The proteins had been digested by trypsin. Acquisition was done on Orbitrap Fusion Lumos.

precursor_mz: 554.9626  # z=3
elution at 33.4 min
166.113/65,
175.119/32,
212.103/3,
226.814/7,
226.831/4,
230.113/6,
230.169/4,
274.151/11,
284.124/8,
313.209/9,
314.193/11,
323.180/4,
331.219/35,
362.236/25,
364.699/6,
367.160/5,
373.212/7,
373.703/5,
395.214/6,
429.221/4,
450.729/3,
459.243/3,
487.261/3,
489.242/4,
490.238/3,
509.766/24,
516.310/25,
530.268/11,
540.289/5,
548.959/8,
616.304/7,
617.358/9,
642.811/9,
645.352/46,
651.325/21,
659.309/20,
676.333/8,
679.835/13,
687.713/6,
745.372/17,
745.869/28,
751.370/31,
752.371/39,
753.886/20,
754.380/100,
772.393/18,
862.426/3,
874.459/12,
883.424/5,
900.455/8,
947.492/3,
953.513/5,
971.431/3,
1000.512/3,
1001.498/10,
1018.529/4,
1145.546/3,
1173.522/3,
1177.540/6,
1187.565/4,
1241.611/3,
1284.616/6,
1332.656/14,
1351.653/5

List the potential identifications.
(tmtpro)-GPGETQLETDRR - 0.99

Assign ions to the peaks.
166.113,y2²⁺
175.119,y1
212.103,int(TQ-H2O)
230.113,int(TQ)
274.151,y4²⁺
284.124,int(PGE)
313.209,y2-H2O
314.193,y2-NH3
331.219,y2
362.236,b1
395.214,y6²⁺
429.221,y3-NH3
450.729,y7-NH3²⁺
459.243,y7²⁺
509.766,y8²⁺
516.310,b3
530.268,y4-NH3
548.959,parent-H2O³⁺
617.358,a4
642.811,y11-NH3²⁺
645.352,b4
651.325,y11²⁺
659.309,y5-NH3
676.333,y5
772.393,y6-NH3
874.459,b6
900.455,y7-NH3
1000.512,y8-H2O
1001.498,y8-NH3
1018.529,y8
1187.565,y10-NH3
1284.616,y11-NH3
1332.656,b10

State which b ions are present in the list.
b1, b3, b4, b6 and b10.

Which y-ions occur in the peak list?
y1, y2, y4, y5, y6, y7, y8 and y11.

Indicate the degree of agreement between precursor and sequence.
Against the calculated m/z of 554.9625, the error is +0.1 ppm.

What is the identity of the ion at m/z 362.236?
m/z 362.236 is identified as b1, representing the first residue (G), charge 1+.